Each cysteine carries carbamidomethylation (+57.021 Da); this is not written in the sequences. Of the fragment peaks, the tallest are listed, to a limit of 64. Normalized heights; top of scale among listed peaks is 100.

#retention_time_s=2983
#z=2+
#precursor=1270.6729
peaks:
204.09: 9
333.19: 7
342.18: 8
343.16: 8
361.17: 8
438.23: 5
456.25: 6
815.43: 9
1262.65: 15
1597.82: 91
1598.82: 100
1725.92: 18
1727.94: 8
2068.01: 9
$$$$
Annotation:
  333.19 y3 +TGR
  1597.82 y15
  1725.92 y16 +K
  361.17 b4
  815.43 b8
  343.16 b4-H2O
  456.25 b5-H2O
  342.18 int. INN
  1598.82 y15 13C
Candidate peptides:
#1 STATINNIKPGADYTITLYAVTGR [0.60]
#2 another sequence or form [0.40]
Observed mass: 2539.331 Da

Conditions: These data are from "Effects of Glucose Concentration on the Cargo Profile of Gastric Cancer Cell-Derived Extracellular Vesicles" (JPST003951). Biological source: Mus musculus. Experimental condition: strain: GAN-KP gastric cancer cells; material: extracellular vesicles from conditioned medium. Enzyme used for proteolysis: trypsin. MS instrument: Q Exactive.